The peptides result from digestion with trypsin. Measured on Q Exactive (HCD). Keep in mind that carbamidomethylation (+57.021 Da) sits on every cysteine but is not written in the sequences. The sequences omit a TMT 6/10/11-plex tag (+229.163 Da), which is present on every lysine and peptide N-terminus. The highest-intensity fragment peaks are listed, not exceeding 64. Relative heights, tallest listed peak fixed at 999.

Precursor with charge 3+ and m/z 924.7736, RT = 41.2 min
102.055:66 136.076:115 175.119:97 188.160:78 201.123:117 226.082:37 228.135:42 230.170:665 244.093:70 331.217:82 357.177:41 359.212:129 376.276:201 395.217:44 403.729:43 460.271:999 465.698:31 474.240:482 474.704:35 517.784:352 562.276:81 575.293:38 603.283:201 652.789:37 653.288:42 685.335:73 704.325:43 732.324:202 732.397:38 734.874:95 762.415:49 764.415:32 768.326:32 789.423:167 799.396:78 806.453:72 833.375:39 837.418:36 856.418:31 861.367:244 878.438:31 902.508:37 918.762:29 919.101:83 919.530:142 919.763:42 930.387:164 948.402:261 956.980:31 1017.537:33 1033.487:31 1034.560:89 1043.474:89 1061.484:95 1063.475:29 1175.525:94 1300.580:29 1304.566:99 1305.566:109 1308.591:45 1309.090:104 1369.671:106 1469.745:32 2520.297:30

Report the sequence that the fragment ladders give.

Converting the precursor at m/z 924.7736 (3+) to neutral mass gives 2771.299 Da.

With water plus a proton (19.018) as the starting point, the y ladder from the C-terminus reads:
y1 376.276: +357.258 = K(+229.16)
y? 806.453: +430.177 = a gap, not read here
y? 919.530: +113.077 = L/I
y? 1034.560: +115.030 = D
y? 1369.671: +335.111 = a gap, not read here
Step from the final y ion to the whole peptide (MH+): 1402.64 = a gap, not read here

For the b series, read from the N-terminus and start from a proton (1.007):
b1 359.212: +358.205 = E with the terminal +229.16
b2 474.240: +115.028 = D
b3 603.283: +129.043 = E
b4 732.324: +129.041 = E
b5 861.367: +129.043 = E
b6 948.402: +87.035 = S
b7 1061.484: +113.082 = L/I
b8 1175.525: +114.041 = N
b9 1304.566: +129.041 = E

Across the two ladders, b 1304.566 to the complement of y 1369.671: 99.08 = V

From these steps alone: EDEEESLNEV<335.111>DL<430.177>K. Read L as L or I.

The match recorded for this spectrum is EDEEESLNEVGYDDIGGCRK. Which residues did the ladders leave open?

335.111: GYD, 335.112 by calculation
430.177: GGC(+57.02)R, 430.175 by calculation
Its calculated mass is 2771.296 Da, and the precursor gives 2771.299.

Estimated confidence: secure
Peak annotations: 102.055 -> immonium E, 136.076 -> immonium Y, 201.123 -> int(SL), 226.082 -> int(NE-H2O), 228.135 -> int(LN), 230.170 -> whole tag, 244.093 -> int(NE), 331.217 -> a(1), 357.177 -> int(LNE), 359.212 -> b(1), 376.276 -> y(1), 395.217 -> y(5)-NH3^2+, 403.729 -> y(5)^2+, 460.271 -> y(6)^2+, 474.240 -> b(2), 517.784 -> y(7)^2+, 575.293 -> y(8)^2+, 603.283 -> b(3), 685.335 -> y(10)^2+, 704.325 -> a(4), 732.324 -> b(4), 732.397 -> y(4)-NH3, 734.874 -> y(11)^2+, 789.423 -> y(5)-NH3, 799.396 -> y(12)^2+, 806.453 -> y(5), 833.375 -> a(5), 856.418 -> y(13)^2+, 861.367 -> b(5), 902.508 -> y(6)-NH3, 918.762 -> precursor-H2O^3+, 919.101 -> precursor-NH3^3+, 919.530 -> y(6), 930.387 -> b(6)-H2O, 948.402 -> b(6), 1017.537 -> y(7)-NH3, 1033.487 -> a(7), 1034.560 -> y(7), 1043.474 -> b(7)-H2O, 1061.484 -> b(7), 1175.525 -> b(8), 1304.566 -> b(9), 1305.566 -> b(9) iso1, 1369.671 -> y(10)